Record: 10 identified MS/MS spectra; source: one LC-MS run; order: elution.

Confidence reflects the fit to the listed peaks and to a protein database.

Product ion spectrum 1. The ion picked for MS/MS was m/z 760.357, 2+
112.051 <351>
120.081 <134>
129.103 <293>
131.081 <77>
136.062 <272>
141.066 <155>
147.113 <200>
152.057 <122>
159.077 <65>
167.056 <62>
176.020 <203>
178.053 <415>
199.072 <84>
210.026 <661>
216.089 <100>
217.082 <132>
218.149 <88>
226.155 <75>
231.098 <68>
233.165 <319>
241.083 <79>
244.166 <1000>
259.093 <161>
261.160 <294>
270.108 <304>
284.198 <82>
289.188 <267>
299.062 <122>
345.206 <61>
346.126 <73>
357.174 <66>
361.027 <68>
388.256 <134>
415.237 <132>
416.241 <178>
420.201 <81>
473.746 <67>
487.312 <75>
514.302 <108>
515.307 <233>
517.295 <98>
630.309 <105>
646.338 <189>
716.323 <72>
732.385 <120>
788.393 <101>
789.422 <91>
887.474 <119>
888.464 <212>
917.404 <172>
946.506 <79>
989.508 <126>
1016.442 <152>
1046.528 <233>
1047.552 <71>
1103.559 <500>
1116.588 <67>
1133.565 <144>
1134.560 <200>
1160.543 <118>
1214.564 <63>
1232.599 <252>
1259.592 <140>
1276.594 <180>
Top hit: ASEEGGTEIEEVAAK
Certainty: almost certain
Also possible: none in contention
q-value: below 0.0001
Precursor neutral mass: 1518.699 Da
Fragment matches: 147.113 (y1), 218.149 (y2), 289.188 (y3), 388.256 (y4), 517.295 (y5), 646.338 (y6), 888.464 (y8), 989.508 (y9), 1046.528 (y10), 1103.559 (y11), 1232.599 (y12), 159.077 (b2), 129.103 (y1-H2O), 716.323 (y14-NH3++), 141.066 (b2-H2O), 270.108 (b3-H2O), 131.081 (a2), 346.126 (internal SEE)

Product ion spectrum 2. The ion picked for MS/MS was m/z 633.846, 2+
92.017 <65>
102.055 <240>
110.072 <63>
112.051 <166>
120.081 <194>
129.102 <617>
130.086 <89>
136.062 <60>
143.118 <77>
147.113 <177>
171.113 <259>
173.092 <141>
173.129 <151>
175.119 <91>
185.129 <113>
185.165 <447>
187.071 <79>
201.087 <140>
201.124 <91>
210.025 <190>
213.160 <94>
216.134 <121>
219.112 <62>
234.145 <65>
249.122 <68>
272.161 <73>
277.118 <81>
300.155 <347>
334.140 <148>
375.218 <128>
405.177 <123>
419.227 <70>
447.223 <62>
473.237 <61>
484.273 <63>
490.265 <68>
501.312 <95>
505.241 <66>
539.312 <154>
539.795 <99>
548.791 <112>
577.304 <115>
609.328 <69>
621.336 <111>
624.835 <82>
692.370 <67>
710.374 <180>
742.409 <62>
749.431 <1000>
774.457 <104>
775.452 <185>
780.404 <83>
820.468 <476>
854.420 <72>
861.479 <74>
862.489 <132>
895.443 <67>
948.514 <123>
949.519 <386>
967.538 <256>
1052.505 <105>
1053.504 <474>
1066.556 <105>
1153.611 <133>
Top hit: LGEFAPTRTFK
Certainty: almost certain
Also possible: none in contention
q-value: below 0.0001
Precursor neutral mass: 1265.677 Da
Fragment matches: 147.113 (y1), 749.431 (y6), 375.218 (y6++), 820.468 (y7), 967.538 (y8), 484.273 (y8++), 548.791 (y9++), 1153.611 (y10), 577.304 (y10++), 171.113 (b2), 300.155 (b3), 447.223 (b4), 129.102 (y1-H2O), 130.086 (y1-NH3), 949.519 (y8-H2O), 143.118 (a2), 272.161 (a3), 419.227 (a4), 624.835 (p-H2O++), 187.071 (internal GE), 219.112 (internal FA), 249.122 (internal TF), 277.118 (internal EF), 334.140 (internal GEF), 405.177 (internal GEFA), 102.055 (immonium E), 120.081 (immonium F)

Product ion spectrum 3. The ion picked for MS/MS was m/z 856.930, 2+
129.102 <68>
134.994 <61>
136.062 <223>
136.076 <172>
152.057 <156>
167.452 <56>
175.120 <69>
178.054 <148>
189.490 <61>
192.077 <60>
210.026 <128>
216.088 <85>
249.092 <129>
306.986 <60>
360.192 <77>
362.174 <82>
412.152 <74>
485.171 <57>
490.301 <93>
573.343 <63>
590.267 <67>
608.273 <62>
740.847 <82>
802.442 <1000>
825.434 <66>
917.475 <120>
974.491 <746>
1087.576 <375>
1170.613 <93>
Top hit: ITYTM[+15.9949]IGDPSQTITR
Certainty: highly likely
Also possible: none in contention
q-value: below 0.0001
Precursor neutral mass: 1711.845 Da
Fragment matches: 175.120 (y1), 490.301 (y4), 802.442 (y7), 917.475 (y8), 974.491 (y9), 1087.576 (y10), 1170.613 (y11-CH4SO), 360.192 (b3-H2O), 608.273 (b5-H2O), 249.092 (internal TM[+15.9949]), 362.174 (internal TM[+15.9949]I), 412.152 (internal YTM[+15.9949]), 136.076 (immonium Y)

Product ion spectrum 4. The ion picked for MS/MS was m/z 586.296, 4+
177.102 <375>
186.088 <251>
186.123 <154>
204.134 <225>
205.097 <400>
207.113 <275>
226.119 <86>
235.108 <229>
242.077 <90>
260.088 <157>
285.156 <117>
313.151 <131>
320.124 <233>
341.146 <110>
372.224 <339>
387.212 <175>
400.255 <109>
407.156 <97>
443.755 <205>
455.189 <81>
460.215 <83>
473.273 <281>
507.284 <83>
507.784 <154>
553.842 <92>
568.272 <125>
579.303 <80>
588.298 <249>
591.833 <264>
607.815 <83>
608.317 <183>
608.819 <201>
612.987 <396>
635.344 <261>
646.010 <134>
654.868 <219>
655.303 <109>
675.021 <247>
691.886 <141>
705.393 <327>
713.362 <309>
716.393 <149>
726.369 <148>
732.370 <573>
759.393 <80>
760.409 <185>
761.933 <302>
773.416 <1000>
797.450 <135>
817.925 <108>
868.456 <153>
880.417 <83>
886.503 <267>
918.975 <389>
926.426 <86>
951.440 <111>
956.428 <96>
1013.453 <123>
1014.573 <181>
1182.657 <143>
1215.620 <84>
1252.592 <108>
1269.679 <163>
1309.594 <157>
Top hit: FGDSVTTDHISPAGAIGKDTPAGK
Certainty: almost certain
Also possible: none in contention
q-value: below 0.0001
Precursor neutral mass: 2341.155 Da
Fragment matches: 204.134 (y2), 372.224 (y4), 473.273 (y5), 588.298 (y6), 716.393 (y7), 773.416 (y8), 387.212 (y8++), 886.503 (y9), 443.755 (y9++), 507.784 (y11++), 1182.657 (y13), 591.833 (y13++), 1269.679 (y14), 635.344 (y14++), 691.886 (y15++), 760.409 (y16++), 507.284 (y16+++), 817.925 (y17++), 868.456 (y18++), 579.303 (y18+++), 918.975 (y19++), 612.987 (y19+++), 646.010 (y20+++), 675.021 (y21+++), 713.362 (y22+++), 732.370 (y23+++), 205.097 (b2), 320.124 (b3), 407.156 (b4), 186.123 (y2-H2O), 177.102 (a2), 226.119 (internal PAG), 242.077 (internal GDS-H2O), 260.088 (internal GDS), 313.151 (internal SPAG), 455.189 (internal TTDH)

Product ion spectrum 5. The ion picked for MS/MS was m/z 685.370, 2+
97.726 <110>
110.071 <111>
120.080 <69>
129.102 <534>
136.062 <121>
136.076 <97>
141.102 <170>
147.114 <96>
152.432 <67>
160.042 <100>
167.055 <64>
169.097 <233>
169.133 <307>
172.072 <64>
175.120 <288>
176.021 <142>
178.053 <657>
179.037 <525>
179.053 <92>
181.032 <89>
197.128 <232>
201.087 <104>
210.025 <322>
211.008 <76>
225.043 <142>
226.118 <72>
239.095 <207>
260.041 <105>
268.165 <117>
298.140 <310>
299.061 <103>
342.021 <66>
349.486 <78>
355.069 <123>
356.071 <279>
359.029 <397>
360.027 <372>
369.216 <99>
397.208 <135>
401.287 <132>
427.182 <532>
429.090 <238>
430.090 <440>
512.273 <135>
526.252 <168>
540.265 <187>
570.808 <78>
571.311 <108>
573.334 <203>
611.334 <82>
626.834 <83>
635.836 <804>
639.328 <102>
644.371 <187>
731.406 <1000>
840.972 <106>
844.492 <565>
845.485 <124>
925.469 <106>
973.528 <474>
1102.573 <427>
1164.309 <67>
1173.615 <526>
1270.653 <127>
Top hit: VPAEEISAGDIIR
Certainty: almost certain
Also possible: none in contention
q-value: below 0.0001
Precursor neutral mass: 1368.725 Da
Fragment matches: 175.120 (y1), 401.287 (y3), 573.334 (y5), 644.371 (y6), 731.406 (y7), 844.492 (y8), 973.528 (y9), 1102.573 (y10), 1173.615 (y11), 1270.653 (y12), 635.836 (y12++), 197.128 (b2), 268.165 (b3), 397.208 (b4), 526.252 (b5), 639.328 (b6), 626.834 (y12-H2O++), 169.133 (a2), 369.216 (a4), 141.102 (internal PA-CO), 169.097 (internal PA), 201.087 (internal AE), 298.140 (internal PAE), 427.182 (internal PAEE), 540.265 (internal PAEEI)

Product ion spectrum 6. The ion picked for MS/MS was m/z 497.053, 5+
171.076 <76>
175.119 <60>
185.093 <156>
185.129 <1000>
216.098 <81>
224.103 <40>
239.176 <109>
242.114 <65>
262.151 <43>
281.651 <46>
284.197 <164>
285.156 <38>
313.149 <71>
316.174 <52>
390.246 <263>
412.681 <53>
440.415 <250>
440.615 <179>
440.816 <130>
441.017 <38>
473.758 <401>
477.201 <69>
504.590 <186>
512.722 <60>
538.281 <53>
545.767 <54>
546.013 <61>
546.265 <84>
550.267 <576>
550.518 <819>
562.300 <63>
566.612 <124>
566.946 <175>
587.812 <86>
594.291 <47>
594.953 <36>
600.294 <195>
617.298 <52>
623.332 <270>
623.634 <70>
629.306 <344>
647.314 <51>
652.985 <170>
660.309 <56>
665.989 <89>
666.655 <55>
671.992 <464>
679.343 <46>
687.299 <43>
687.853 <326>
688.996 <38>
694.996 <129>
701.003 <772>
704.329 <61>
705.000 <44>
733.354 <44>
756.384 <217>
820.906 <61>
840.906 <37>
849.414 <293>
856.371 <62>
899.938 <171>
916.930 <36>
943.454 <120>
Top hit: ALVPSGASTGEHEAVELRDGDKSR
Certainty: almost certain
Also possible: none in contention
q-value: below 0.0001
Precursor neutral mass: 2480.229 Da
Fragment matches: 175.119 (y1), 262.151 (y2), 390.246 (y3), 562.300 (y5), 281.651 (y5++), 473.758 (y8++), 316.174 (y8+++), 538.281 (y9++), 587.812 (y10++), 623.332 (y11++), 687.853 (y12++), 756.384 (y13++), 504.590 (y13+++), 820.906 (y14++), 849.414 (y15++), 566.612 (y15+++), 899.938 (y16++), 600.294 (y16+++), 943.454 (y17++), 629.306 (y17+++), 652.985 (y18+++), 671.992 (y19+++), 701.003 (y20+++), 733.354 (y21+++), 440.415 (y21^5), 185.129 (b2), 284.197 (b3), 679.343 (y12-NH3++), 840.906 (y15-NH3++), 185.093 (internal PS), 216.098 (internal SGA), 224.103 (internal PSG-H2O), 242.114 (internal PSG), 313.149 (internal PSGA), 440.615 (y21^5 13C), 440.816 (y21^5 13C2), 441.017 (y21^5 13C3), 566.946 (y15+++ 13C)

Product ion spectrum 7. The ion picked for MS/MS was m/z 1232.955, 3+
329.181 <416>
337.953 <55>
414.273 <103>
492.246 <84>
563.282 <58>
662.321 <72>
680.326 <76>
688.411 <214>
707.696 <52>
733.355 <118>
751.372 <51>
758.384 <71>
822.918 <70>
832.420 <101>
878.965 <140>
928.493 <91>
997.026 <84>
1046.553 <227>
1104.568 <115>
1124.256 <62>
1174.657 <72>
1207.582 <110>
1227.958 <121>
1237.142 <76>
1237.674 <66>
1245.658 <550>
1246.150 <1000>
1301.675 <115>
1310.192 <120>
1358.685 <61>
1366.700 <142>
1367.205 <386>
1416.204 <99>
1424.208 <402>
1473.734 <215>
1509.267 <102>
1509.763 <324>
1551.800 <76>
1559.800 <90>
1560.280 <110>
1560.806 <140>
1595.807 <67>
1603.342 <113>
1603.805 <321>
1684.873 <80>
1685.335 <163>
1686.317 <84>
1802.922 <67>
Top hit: SQIYSTAVDNQPSVDVHVLQGERPMAADNKTLGR
Certainty: highly likely
Also possible: none in contention
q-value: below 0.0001
Precursor neutral mass: 3695.843 Da
Fragment matches: 688.411 (y6), 758.384 (y14++), 878.965 (y16++), 928.493 (y17++), 997.026 (y18++), 1046.553 (y19++), 1245.658 (y23++), 1366.700 (y25++), 1424.208 (y26++), 1473.734 (y27++), 1509.267 (y28++), 1559.800 (y29++), 329.181 (b3), 492.246 (b4), 680.326 (b6), 751.372 (b7), 1207.582 (b11), 1237.142 (y23-NH3++), 662.321 (b6-H2O), 733.355 (b7-H2O), 832.420 (b8-H2O), 1246.150 (y23++ 13C), 1367.205 (y25++ 13C), 1509.763 (y28++ 13C)

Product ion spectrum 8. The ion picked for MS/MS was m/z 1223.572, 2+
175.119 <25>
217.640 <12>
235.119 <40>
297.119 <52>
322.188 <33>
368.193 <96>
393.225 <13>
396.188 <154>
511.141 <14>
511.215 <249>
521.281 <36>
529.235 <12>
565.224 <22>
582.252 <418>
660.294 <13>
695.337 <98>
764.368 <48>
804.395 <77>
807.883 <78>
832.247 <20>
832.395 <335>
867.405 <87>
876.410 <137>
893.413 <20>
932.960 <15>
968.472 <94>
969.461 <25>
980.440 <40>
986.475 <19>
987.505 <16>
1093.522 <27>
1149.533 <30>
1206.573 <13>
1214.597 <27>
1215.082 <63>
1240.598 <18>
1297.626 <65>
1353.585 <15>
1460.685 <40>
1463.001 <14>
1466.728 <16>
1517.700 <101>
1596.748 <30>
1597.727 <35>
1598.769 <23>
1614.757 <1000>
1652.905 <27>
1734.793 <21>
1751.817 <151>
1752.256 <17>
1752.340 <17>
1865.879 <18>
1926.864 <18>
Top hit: [-17.0265]-QANVDAIHPGYGFLSENEQFAR
Certainty: almost certain
Also possible: none in contention
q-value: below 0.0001
Precursor neutral mass: 2445.129 Da
Fragment matches: 175.119 (y1), 393.225 (y3), 521.281 (y4), 764.368 (y6), 893.413 (y7), 980.440 (y8), 1093.522 (y9), 1240.598 (y10), 1297.626 (y11), 1460.685 (y12), 1517.700 (y13), 1614.757 (y14), 807.883 (y14++), 1751.817 (y15), 876.410 (y15++), 932.960 (y16++), 968.472 (y17++), 297.119 (b3), 396.188 (b4), 511.215 (b5), 582.252 (b6), 695.337 (b7), 832.395 (b8), 986.475 (b10), 1149.533 (b11), 1596.748 (y14-H2O), 1597.727 (y14-NH3), 1734.793 (y15-NH3), 867.405 (y15-H2O++), 565.224 (b6-NH3), 368.193 (a4), 804.395 (a8), 235.119 (internal HP), 322.188 (internal AIH)

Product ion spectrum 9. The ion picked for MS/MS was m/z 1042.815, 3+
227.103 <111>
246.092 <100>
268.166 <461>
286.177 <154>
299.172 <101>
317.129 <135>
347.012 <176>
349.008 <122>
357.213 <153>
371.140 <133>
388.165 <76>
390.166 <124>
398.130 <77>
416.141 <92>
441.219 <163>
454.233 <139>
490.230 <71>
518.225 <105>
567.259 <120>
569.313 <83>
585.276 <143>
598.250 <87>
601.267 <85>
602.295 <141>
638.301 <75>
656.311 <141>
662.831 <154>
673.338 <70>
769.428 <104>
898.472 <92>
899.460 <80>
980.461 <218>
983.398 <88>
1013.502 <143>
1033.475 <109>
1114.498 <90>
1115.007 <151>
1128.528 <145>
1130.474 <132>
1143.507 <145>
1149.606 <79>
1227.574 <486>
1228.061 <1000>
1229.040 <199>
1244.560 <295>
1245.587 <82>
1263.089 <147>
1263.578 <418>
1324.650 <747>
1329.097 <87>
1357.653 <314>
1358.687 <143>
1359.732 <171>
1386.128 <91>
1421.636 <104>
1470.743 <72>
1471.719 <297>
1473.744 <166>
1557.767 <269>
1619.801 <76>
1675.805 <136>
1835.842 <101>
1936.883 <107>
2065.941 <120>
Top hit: ATIANMAPEYGATC[+57.0215]GFFPVDDESLKYMK
Certainty: almost certain
Also possible: none in contention
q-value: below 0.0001
Precursor neutral mass: 3125.423 Da
Fragment matches: 441.219 (y3), 569.313 (y4), 769.428 (y6), 898.472 (y7), 1013.502 (y8), 1128.528 (y9), 1324.650 (y11), 662.831 (y11++), 1471.719 (y12), 1675.805 (y14), 1835.842 (y15), 1936.883 (y16), 1114.498 (y19++), 1263.089 (y22++), 286.177 (b3), 357.213 (b4), 602.295 (b6), 673.338 (b7), 268.166 (b3-H2O), 454.233 (b5-NH3), 585.276 (b6-NH3), 656.311 (b7-NH3), 227.103 (internal PE), 246.092 (internal NM), 299.172 (internal IAN), 317.129 (internal ANM), 388.165 (internal ANMA), 390.166 (internal PEY), 518.225 (internal PEYGA), 1115.007 (y19++ 13C)

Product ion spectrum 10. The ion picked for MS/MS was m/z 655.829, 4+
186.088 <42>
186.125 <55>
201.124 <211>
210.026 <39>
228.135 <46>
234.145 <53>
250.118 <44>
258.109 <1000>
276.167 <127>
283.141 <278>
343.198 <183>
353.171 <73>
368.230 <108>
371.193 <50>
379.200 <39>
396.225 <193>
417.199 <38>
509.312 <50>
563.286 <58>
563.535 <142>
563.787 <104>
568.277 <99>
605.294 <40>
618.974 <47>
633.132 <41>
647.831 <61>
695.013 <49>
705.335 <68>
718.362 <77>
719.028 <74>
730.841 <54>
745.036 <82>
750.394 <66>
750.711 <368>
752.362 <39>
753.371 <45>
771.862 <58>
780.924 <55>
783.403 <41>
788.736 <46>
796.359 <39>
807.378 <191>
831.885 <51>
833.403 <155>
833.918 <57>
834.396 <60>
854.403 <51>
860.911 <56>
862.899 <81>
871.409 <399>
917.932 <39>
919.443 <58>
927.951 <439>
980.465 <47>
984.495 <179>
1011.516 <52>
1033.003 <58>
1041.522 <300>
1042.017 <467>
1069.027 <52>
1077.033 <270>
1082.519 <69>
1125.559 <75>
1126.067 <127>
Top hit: AADLPANLIQAQRDYFGAHTYER
Certainty: almost certain
Also possible: none in contention
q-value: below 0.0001
Precursor neutral mass: 2619.287 Da
Fragment matches: 568.277 (y4), 705.335 (y5), 353.171 (y5++), 833.403 (y7), 417.199 (y7++), 980.465 (y8), 771.862 (y12++), 807.378 (y13++), 871.409 (y14++), 927.951 (y15++), 618.974 (y15+++), 984.495 (y16++), 1041.522 (y17++), 1077.033 (y18++), 718.362 (y18+++), 1125.559 (y19++), 750.711 (y19+++), 258.109 (b3), 371.193 (b4), 862.899 (y14-NH3++), 919.443 (y15-NH3++), 1033.003 (y17-NH3++), 1069.027 (b20-NH3++), 343.198 (a4), 186.088 (internal AN), 228.135 (internal NL), 283.141 (internal PAN), 396.225 (internal LPAN), 509.312 (internal PANLI), 1042.017 (y17++ 13C), 1126.067 (y19++ 13C)

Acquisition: The specimen is from Staphylococcus aureus. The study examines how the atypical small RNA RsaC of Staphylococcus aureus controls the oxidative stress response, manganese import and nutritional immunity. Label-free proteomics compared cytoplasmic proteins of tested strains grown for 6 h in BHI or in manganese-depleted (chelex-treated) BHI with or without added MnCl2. Experimental condition: material: cytoplasmic proteins; method: label-free nanoLC-MS/MS. Cleavage enzyme: trypsin.